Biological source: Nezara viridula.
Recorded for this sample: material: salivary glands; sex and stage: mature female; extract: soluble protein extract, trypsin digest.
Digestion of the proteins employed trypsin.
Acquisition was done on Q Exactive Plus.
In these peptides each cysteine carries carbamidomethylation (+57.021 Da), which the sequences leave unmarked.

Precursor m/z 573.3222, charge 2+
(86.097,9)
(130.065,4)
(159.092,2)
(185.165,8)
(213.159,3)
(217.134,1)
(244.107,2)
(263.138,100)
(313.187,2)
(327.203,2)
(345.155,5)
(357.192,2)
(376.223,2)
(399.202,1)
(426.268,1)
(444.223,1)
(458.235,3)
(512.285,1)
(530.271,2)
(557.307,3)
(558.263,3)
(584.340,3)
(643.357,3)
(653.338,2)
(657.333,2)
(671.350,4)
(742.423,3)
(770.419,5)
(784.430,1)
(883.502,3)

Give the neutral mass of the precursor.
Neutral mass: 1144.630 Da; formula: (m/z − 1.00728) × 2.

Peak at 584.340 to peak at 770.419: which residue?
gap=186.079; residue=tryptophan (W); residue mass=186.079

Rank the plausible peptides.
VIGGVTGWIPF, 0.99

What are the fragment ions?
86.097 [imm. L/I], 159.092 [imm. W], 185.165 [a2], 213.159 [b2], 244.107 [internal-GW], 263.138 [y2], 327.203 [b4], 345.155 [internal-TGW], 357.192 [internal-GWI], 376.223 [y3], 426.268 [b5], 444.223 [internal-VTGW], 584.340 [b7], 742.423 [a8], 770.419 [b8], 883.502 [b9]

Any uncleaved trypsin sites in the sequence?
No.

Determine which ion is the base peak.
Identity of m/z 263.138: y2 - the last 2 residues (PF), charge 1+.